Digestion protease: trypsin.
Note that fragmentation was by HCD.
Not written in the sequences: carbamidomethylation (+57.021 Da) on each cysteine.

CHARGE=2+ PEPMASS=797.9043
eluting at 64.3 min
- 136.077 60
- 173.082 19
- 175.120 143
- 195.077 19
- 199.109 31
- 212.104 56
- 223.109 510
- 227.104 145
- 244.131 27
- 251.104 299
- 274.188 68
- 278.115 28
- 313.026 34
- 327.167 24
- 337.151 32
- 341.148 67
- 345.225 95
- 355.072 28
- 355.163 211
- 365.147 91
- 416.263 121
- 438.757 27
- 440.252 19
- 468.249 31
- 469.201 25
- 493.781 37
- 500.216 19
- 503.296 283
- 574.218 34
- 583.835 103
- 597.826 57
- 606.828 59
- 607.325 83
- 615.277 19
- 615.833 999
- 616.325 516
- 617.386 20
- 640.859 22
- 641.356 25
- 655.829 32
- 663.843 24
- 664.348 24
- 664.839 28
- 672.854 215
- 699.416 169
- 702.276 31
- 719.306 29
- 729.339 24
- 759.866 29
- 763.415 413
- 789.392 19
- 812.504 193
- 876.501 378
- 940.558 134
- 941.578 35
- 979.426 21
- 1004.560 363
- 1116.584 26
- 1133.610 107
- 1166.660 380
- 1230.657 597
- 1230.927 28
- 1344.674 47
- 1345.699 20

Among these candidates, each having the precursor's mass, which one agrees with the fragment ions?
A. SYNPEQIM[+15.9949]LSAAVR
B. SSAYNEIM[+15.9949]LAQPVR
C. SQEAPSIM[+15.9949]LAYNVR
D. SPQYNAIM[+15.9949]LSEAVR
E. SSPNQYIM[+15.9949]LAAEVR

Answer: A
b and y ion matches: 17 for A, 2 for B, 2 for C, 3 for D and 2 for E.

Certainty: high
Fragment assignments: 136.077 -> immonium Y, 175.120 -> y1, 199.109 -> int PE-CO, 212.104 -> int NP, 223.109 -> a2, 227.104 -> int PE, 251.104 -> b2, 274.188 -> y2, 278.115 -> int YN, 337.151 -> a3, 341.148 -> int NPE, 345.225 -> y3, 355.163 -> int PEQ, 365.147 -> b3, 416.263 -> y4, 438.757 -> y8 2+, 468.249 -> int PEQI, 493.781 -> y9-H2O 2+, 503.296 -> y5, 574.218 -> b5-NH3, 583.835 -> y11-CH4SO 2+, 606.828 -> y11-H2O 2+, 607.325 -> y11-NH3 2+, 615.833 -> y11 2+, 640.859 -> y12-CH4SO 2+, 641.356 -> y12-CH4SO 2+ isotope, 663.843 -> y12-H2O 2+, 664.348 -> y12-H2O 2+ isotope, 672.854 -> y12 2+, 699.416 -> y7-CH4SO, 702.276 -> b6-NH3, 719.306 -> b6, 763.415 -> y7, 789.392 -> prec-NH3 2+, 812.504 -> y8-CH4SO, 876.501 -> y8, 940.558 -> y9-CH4SO, 979.426 -> b8, 1004.560 -> y9, 1116.584 -> y10-NH3, 1133.610 -> y10, 1166.660 -> y11-CH4SO, 1230.657 -> y11